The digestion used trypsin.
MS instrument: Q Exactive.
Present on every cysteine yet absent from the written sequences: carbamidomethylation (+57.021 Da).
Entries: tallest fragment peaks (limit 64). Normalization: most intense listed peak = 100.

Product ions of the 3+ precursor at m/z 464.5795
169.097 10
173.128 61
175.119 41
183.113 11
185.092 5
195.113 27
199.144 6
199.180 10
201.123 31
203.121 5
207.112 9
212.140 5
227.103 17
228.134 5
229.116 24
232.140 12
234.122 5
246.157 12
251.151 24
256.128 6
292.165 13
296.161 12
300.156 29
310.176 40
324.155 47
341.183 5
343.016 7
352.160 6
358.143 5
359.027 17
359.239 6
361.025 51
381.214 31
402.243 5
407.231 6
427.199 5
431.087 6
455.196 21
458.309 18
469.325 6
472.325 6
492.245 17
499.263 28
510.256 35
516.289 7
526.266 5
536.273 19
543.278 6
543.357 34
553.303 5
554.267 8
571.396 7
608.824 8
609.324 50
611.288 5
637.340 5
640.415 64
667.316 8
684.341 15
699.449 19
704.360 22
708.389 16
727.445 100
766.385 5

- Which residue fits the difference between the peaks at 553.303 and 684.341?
  The gap comes to 131.038. The residue that fits is methionine (M), residue mass 131.040.

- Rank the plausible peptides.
  TKPPEMVVEAYK (prob. 0.99)

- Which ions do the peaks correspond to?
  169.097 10 ?
173.128 61 ?
175.119 41 ?
183.113 11 ?
185.092 5 ?
195.113 27 ?
199.144 6 ?
199.180 10 ?
201.123 31 ?
203.121 5 ?
207.112 9 ?
212.140 5 b2-H2O
227.103 17 ?
228.134 5 ?
229.116 24 ?
232.140 12 ?
234.122 5 ?
246.157 12 ?
251.151 24 ?
256.128 6 ?
292.165 13 y2-H2O
296.161 12 y5-H2O^2
300.156 29 internal-VEA
310.176 40 y2
324.155 47 internal-PPE
341.183 5 ?
343.016 7 ?
352.160 6 ?
358.143 5 internal-PEM
359.027 17 ?
359.239 6 ?
361.025 51 ?
381.214 31 y3
402.243 5 ?
407.231 6 b4-NH3
427.199 5 ?
431.087 6 ?
455.196 21 internal-PPEM
458.309 18 ?
469.325 6 ?
472.325 6 ?
492.245 17 y4-H2O
499.263 28 ?
510.256 35 y4
516.289 7 ?
526.266 5 ?
536.273 19 b5-NH3
543.278 6 ?
543.357 34 ?
553.303 5 b5
554.267 8 internal-PPEMV
571.396 7 ?
608.824 8 ?
609.324 50 y5
611.288 5 ?
637.340 5 ?
640.415 64 ?
667.316 8 b6-NH3
684.341 15 b6
699.449 19 ?
704.360 22 ?
708.389 16 y6
727.445 100 ?
766.385 5 b7-NH3

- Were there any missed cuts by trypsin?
  It has none.

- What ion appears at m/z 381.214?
  Peak at m/z 381.214, assigned y3: the last 3 residues (AYK), charge 1+.